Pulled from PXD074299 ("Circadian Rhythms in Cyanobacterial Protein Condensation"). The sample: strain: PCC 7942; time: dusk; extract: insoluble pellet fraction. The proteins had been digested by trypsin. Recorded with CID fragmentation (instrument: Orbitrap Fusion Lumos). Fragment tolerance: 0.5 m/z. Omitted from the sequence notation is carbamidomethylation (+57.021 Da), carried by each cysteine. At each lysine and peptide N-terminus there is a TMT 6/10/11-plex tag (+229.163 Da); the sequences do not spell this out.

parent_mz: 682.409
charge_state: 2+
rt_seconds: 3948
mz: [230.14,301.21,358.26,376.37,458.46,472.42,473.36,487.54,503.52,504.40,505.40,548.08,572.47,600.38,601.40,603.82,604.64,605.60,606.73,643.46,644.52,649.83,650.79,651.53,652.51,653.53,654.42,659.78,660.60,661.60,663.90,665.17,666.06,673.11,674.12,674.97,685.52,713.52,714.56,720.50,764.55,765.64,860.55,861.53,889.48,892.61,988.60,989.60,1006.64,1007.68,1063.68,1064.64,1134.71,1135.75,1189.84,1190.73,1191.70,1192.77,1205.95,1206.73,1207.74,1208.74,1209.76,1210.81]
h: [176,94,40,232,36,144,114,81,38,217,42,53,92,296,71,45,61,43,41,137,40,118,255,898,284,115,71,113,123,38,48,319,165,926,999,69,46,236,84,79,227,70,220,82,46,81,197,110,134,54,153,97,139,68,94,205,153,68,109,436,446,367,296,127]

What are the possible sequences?
AGNQLFQK
Confidence: 0.99

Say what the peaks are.
b1+ 301.21, b2+ 358.26, y1+ 376.37, b3+ 472.42, y2+ 504.40, y2+ isotope 505.40, b4+ 600.38, b4+ isotope 601.40, y3+ 651.53, y3+ isotope 652.51, precursor-H2O++ 673.11, a5+ 685.52, b5+ 713.52, b5+ isotope 714.56, y4+ 764.55, y4+ isotope 765.64, b6+ 860.55, b6+ isotope 861.53, y5+ 892.61, b7+ 988.60, y6+ 1006.64, y6+ isotope 1007.68, y7+ 1063.68, y7+ isotope 1064.64

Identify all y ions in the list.
y1, y2, y3, y4, y5, y6 and y7.